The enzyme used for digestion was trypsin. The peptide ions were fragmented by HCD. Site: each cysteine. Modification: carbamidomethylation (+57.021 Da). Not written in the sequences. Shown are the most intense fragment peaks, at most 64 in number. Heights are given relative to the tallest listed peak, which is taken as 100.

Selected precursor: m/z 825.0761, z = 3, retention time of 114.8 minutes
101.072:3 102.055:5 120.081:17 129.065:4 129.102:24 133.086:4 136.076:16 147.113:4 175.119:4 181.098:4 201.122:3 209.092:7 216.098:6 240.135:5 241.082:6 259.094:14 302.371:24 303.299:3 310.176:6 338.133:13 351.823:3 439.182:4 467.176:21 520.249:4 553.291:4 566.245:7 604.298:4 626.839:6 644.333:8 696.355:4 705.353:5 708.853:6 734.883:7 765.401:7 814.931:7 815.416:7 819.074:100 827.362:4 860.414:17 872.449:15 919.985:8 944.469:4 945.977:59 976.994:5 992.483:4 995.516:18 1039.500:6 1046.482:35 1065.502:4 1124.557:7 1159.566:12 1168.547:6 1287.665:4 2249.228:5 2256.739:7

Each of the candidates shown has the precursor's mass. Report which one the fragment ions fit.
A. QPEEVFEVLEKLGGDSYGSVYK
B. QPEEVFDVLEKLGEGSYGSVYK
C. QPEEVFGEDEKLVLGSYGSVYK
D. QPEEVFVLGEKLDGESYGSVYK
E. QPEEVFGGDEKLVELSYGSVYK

Answer: B (QPEEVFDVLEKLGEGSYGSVYK). Ion matches (b and y): 7 for A, 14 for B, 8 for C, 7 for D and 8 for E.

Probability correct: 99%
Peaks accounted for: 101.07 is a1+, 102.06 is immonium E, 120.08 is immonium F, 129.10 is y1-H2O+, 136.08 is immonium Y, 147.11 is y1+, 209.09 is b2-NH3+, 241.08 is internal EE-H2O, 259.09 is internal EE, 310.18 is y2+, 338.13 is b3-NH3+, 467.18 is b4-NH3+, 566.25 is b5-NH3+, 644.33 is y12++, 708.85 is y13++, 765.40 is y14++, 814.93 is y15++, 819.07 is prec-H2O+++, 827.36 is b7-H2O+, 860.41 is y8+, 872.45 is y16++, 945.98 is y17++, 995.52 is y18++, 1039.50 is b9-H2O+, 1046.48 is y10+, 1124.56 is y20++, 1159.57 is y11+, 1168.55 is b10-H2O+, 1287.67 is y12+